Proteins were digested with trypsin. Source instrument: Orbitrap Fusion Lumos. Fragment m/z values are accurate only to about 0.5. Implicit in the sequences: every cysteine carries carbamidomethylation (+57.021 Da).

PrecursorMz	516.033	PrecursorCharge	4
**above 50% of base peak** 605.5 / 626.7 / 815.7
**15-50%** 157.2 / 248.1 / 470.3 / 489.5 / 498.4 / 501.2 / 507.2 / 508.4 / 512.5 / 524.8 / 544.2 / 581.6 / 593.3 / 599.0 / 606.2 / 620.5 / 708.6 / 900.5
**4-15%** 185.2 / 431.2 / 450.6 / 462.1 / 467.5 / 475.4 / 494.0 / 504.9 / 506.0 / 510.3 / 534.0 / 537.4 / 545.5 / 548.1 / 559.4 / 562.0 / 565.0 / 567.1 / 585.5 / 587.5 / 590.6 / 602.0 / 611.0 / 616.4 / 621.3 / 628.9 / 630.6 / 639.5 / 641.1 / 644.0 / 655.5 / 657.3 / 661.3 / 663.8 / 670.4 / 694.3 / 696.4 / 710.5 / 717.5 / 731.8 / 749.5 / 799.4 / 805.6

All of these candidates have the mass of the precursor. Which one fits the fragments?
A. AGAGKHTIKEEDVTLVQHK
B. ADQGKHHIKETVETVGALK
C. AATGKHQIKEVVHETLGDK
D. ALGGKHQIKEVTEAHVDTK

Candidate D. Match counts for b and y ions: 8 for A, 6 for B, 11 for C and 22 for D.

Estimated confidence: firm
Annotation: y17+++ (626.7), b17+++ (605.5), y2+ (248.1), b11++ (581.6), a2+ (157.2), y8+ (900.5), y7+ (799.4), y6+ (670.4), y13++ (749.5), b13++ (696.4), y10++ (565.0), b8+ (805.6), b9++ (467.5), y4+ (462.1), b2+ (185.2), y11++ (628.9)